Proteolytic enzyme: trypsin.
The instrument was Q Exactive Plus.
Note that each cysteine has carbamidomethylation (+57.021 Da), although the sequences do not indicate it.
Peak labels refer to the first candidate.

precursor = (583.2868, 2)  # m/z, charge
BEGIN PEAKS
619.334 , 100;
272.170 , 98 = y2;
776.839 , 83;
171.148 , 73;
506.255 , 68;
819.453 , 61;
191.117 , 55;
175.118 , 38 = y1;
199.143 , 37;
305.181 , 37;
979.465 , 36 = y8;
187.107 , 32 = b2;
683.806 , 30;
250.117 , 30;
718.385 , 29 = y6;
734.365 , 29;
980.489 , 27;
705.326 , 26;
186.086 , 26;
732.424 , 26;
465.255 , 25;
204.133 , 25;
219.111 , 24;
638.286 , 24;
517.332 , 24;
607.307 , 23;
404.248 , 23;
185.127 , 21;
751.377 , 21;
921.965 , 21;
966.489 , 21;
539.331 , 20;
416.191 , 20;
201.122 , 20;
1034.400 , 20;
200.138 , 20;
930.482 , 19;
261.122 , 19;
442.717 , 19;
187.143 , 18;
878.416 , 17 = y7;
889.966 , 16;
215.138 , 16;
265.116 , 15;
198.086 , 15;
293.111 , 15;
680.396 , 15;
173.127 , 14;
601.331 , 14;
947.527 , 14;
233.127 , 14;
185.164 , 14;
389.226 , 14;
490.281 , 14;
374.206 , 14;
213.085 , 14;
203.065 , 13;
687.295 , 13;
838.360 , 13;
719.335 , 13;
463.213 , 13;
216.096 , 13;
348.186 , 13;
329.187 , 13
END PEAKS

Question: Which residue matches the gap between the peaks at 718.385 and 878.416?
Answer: The spacing comes out at 160.031. That corresponds to cysteine (C) with carbamidomethylation, residue mass 160.031.

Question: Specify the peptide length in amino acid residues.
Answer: 10 amino acid residues.

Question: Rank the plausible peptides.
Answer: SVTCVEFAPR [almost certain, 99%]